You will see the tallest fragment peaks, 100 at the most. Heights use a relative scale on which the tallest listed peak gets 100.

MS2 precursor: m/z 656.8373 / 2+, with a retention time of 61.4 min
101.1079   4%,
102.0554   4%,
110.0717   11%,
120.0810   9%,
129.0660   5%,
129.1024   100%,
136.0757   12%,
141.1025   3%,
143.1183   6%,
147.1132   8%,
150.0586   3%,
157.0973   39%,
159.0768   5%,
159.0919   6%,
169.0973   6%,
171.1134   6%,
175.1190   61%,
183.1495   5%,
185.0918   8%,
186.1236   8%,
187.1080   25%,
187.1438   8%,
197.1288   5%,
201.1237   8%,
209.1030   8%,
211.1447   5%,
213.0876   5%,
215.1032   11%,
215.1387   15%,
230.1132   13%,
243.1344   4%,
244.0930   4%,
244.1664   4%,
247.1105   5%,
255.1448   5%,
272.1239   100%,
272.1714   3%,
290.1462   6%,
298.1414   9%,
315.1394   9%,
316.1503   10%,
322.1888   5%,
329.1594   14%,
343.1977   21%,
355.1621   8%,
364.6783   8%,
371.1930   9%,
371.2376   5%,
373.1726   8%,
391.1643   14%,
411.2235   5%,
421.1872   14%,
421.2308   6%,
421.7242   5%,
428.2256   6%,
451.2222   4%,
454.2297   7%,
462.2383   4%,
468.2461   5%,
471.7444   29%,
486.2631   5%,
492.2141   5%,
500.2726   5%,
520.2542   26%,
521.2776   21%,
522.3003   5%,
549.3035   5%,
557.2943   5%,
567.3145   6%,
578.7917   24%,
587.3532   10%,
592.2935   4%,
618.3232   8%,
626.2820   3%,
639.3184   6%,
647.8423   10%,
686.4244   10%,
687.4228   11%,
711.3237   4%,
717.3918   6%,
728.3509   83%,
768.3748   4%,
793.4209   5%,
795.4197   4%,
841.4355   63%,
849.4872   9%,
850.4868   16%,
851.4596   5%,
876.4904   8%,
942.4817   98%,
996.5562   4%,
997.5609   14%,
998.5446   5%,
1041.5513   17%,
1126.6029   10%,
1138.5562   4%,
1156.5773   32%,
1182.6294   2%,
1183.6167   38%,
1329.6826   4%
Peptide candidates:
#1 GVDVTLAHVMDR: 99%
Mods: none; Elemental formula: C55H93N17O18S; Monoisotopic mass: 1311.6605 Da; Matched intensity: 66%; Cleavages seen: 9 of 11; Stretches of unproven order: G1-V2, A7-H8
Assignments:
| m/z | ion |
|---|---|
| 110.0717 | immonium H |
| 129.1024 | a2 |
| 157.0973 | b2 |
| 175.1190 | y1 |
| 187.1080 | int. VD-CO |
| 187.1438 | int. TL-CO |
| 197.1288 | int. TL-H2O |
| 201.1237 | int. VT |
| 209.1030 | int. AH |
| 215.1032 | int. VD |
| 215.1387 | int. TL |
| 272.1239 | b3 |
| 290.1462 | y2 |
| 298.1414 | int. DVT-H2O |
| 316.1503 | int. DVT |
| 322.1888 | int. LAH |
| 343.1977 | a4 |
| 364.6783 | y6++ |
| 371.1930 | b4 |
| 421.1872 | y3 |
| 454.2297 | b5-H2O |
| 471.7444 | y8++ |
| 520.2542 | y4 |
| 521.2776 | y9++ |
| 567.3145 | b6-H2O |
| 578.7917 | y10++ |
| 711.3237 | y6-NH3 |
| 728.3509 | y6 |
| 793.4209 | b8 |
| 841.4355 | y7 |
| 942.4817 | y8 |
| 1041.5513 | y9 |
| 1138.5562 | b11 |
| 1156.5773 | y10 |

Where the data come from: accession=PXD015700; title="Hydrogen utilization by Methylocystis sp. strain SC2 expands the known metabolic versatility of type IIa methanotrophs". This sample is of Methylocystis hydrogenophila origin. Conditions of this sample: strain: SC2; material: cells. Digestion of the proteins employed trypsin. The peptides were measured on Q Exactive.